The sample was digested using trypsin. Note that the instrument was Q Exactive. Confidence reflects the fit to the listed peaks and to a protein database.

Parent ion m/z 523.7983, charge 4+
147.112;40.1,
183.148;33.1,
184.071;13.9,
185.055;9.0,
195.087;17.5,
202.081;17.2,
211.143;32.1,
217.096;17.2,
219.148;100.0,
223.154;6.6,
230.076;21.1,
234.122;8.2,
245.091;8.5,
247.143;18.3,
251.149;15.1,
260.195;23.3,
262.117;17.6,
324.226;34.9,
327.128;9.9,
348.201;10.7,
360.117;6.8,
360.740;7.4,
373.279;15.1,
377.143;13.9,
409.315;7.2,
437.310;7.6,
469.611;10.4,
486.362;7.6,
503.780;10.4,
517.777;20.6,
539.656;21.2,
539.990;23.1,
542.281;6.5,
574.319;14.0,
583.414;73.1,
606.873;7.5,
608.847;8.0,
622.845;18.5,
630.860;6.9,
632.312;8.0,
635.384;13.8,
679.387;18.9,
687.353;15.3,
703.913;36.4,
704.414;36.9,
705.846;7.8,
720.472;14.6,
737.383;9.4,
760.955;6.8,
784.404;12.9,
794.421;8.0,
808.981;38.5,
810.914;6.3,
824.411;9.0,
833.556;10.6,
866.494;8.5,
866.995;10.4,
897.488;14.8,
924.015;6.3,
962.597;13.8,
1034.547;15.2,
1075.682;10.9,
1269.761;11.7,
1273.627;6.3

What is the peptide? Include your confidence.
VFNDPIHGHLELHPLLIK
Reliability: very high

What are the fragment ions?
* 147.112 = y1
* 183.148 = internal PI-CO
* 195.087 = internal HG
* 202.081 = internal ND-CO
* 211.143 = internal PI
* 219.148 = a2
* 223.154 = internal IH-CO
* 230.076 = internal ND
* 234.122 = internal FN-CO
* 247.143 = b2
* 251.149 = internal IH
* 260.195 = y2
* 262.117 = internal FN
* 324.226 = internal PLL
* 327.128 = internal NDP
* 348.201 = internal PIH
* 360.740 = y6++
* 373.279 = y3
* 377.143 = internal FND
* 437.310 = internal PLLI
* 469.611 = y12+++
* 486.362 = y4
* 539.656 = y14+++
* 539.990 = y14+++ iso1
* 542.281 = internal PIHGH
* 583.414 = y5
* 606.873 = y10++
* 635.384 = y11++
* 703.913 = y12++
* 704.414 = y12++ iso1
* 720.472 = y6
* 808.981 = y14++
* 833.556 = y7
* 866.494 = y15++
* 866.995 = y15++ iso1
* 962.597 = y8
* 1075.682 = y9
* 1269.761 = y11

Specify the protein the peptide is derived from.
Deoxynucleoside triphosphate triphosphohydrolase SAMHD1 (SAMHD1, A0A671W7M4), residues 108 to 125 (shared; other genes: 2).